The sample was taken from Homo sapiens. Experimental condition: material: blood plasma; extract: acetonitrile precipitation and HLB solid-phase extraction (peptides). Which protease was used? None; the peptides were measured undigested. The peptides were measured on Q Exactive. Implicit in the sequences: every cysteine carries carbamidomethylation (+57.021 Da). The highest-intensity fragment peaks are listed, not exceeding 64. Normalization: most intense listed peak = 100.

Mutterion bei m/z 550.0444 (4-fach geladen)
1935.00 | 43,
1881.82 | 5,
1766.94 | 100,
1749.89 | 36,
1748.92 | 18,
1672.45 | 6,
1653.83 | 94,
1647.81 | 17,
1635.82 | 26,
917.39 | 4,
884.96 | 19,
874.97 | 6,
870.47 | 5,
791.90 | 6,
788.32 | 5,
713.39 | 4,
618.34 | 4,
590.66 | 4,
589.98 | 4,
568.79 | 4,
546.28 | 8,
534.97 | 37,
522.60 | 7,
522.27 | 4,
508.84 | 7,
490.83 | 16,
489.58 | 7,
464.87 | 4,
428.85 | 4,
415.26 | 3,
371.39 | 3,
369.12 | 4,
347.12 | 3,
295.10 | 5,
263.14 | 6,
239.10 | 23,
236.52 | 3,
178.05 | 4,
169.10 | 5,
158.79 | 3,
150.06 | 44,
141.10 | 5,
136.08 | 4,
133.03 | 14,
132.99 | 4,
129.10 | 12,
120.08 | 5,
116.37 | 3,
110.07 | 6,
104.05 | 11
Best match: QQYNRVGKVEHGSVALPAIM (strong, 90%)
Modifications: none
Formula: C96H157N29O28S
Calculated monoisotopic mass: 2196.1474 Da
Intensity explained: 61%
Backbone bonds with an ion: 5 of 19
Protein: Talin-1 (TLN1, Q9Y490)
Location: 434-453
Taxon: Homo sapiens
Neutral mass: 2196.148 Da
Order not fixed by the main ion series: Q1-V14, P17-A18
Marked peaks:
mz,ion
1766.94,b(16)
1653.83,b(15)
150.06,y(1)
1935.00,b(18)
1749.89,b(16)-NH3
1635.82,b(15)-H2O
1748.92,b(16)-H2O
104.05,immonium M
110.07,immonium H
263.14,y(2)
874.97,b(16)-H2O²⁺
791.90,b(14)²⁺
169.10,internal PA
141.10,internal PA-CO
136.08,immonium Y